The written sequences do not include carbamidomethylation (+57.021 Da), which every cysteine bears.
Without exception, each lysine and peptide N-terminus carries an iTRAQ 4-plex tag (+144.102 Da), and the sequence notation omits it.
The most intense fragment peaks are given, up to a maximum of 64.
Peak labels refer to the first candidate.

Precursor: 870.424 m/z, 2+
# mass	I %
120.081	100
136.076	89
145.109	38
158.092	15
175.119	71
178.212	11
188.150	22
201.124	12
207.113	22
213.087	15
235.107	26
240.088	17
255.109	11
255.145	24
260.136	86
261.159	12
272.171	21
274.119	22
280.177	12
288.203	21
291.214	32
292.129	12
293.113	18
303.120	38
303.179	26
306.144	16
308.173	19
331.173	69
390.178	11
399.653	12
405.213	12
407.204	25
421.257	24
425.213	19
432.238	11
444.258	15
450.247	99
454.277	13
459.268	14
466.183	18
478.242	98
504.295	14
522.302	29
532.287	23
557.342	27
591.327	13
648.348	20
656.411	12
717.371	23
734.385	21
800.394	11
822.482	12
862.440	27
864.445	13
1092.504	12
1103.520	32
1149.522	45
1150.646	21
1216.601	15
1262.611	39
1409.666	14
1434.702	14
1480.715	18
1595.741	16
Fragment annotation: 175.119 y1 +R | 425.213 y3 +YS | 1092.504 y8 | 1149.522 y9 +G | 1262.611 y10 +L | 1409.666 y11 +F | 1480.715 y12 +A | 260.136 b1 +D | 331.173 b2 +A | 478.242 b3 +F | 591.327 b4 +L | 648.348 b5 +G | 158.092 y1-17 | 407.204 y3-18 | 303.179 a2 | 450.247 a3 | 261.159 int. FL | 293.113 int. YE | 120.081 F immonium | 136.076 Y immonium | 145.109 cleaved tag
Assignment: DAFLGS(fo)FLYEYSR
How sure: 20%
Not ruled out: DAFLGSFLYEYS(fo)R (20%); anything else (60%)
The fragments leave the site open.
Measured neutral mass: 1738.833 Da

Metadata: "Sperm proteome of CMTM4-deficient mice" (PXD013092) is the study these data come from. The sample derives from Mus musculus. Experimental condition: material: sperm; itraq mix: Cmtm4 knockout and wild type. The digestion used trypsin. Data acquired on Q Exactive.